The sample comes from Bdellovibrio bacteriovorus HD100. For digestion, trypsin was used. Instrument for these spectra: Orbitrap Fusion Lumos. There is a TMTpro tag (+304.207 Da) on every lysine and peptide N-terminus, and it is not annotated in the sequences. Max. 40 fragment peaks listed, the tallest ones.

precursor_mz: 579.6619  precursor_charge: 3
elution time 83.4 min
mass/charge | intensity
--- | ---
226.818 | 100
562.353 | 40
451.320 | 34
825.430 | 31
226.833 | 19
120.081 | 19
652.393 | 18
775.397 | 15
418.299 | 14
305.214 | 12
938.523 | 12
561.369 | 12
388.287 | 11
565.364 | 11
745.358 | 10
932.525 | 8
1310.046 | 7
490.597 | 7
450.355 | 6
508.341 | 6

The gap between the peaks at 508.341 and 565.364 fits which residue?
Peak-to-peak difference 57.023; matches glycine (G), residue mass 57.021.

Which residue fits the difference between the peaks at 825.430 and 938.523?
The gap is 113.093, which matches leucine or isoleucine (L/I), residue mass 113.084.

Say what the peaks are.
120.081 [F immonium], 305.214 [intact tag], 418.299 [b(1)], 451.320 [y(1)], 508.341 [y(2)], 565.364 [y(3)], 652.393 [y(4)], 825.430 [b(4)], 938.523 [b(5)]

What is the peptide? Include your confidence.
1. LYEDLFSGGK, 99%

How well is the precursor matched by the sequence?
m/z (calc) = 579.6620; error = -0.2 ppm.

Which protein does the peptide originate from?
Octaprenyl diphosphate synthase (ispB, Q6MQB9), residues 26 to 35.

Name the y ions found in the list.
y1, y2, y3 and y4.

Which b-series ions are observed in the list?
b1, b4 and b5.